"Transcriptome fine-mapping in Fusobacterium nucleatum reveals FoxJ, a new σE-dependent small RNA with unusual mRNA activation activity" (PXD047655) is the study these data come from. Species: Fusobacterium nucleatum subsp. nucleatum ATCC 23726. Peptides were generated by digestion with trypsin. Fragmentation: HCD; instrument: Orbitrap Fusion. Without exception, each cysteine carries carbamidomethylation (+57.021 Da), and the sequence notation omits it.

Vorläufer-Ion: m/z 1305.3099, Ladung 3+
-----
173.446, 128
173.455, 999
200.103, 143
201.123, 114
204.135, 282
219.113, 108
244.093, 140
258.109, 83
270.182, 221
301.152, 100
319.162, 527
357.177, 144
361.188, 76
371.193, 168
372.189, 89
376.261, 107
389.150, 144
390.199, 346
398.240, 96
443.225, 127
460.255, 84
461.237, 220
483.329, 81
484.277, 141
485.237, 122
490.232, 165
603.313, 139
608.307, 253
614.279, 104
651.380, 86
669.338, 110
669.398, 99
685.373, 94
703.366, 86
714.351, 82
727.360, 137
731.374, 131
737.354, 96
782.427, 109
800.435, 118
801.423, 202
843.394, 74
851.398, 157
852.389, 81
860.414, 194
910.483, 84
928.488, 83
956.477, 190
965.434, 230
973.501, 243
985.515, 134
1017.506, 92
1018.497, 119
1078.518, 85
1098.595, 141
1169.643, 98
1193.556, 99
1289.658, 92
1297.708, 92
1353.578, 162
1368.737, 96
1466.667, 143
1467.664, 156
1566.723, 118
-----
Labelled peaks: y_2 (204.135) | y_3 (319.162) | y_4 (390.199) | y_5 (461.237) | y_6 (608.307) | y_7 (737.354) | y_8 (851.398) | y_9 (965.434) | y_10 (1078.518) | y_11 (1193.556) | y_12 (1353.578) | y_13 (1466.667) | b_3 (270.182) | b_8 (669.398) | b_9 (800.435) | b_11 (928.488) | b_12 (985.515) | b_13 (1098.595) | b_14 (1169.643) | b_15 (1297.708) | b_16 (1368.737) | y_3-H2O (301.152) | y_4-H2O (372.189) | b_8-H2O (651.380) | b_9-H2O (782.427) | b_11-H2O (910.483) | internal AQ (200.103) | internal TV (201.123) | internal AF (219.113) | internal NE (244.093) | internal AAN(+0.98) (258.109) | internal LCD (389.150) | y_13 isotope (1467.664)
Suggested sequence: VGIIGAGTMGAGIAQAFAQTEGFTVVLCDINNEFAAN(+0.98)GK, 0.98
Modifications: deamidation on N37
Chemical formula: C171H269N45O56S2
Calculated monoisotopic mass: 3912.9026 Da
Error: +1.3 ppm
Bonds covered: 21 of 38
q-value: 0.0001
From protein: 3-hydroxyacyl-CoA dehydrogenase, NAD binding domain protein (hbd, D5RAC0)
Protein's organism: Fusobacterium nucleatum
Neutral mass: 3912.908 Da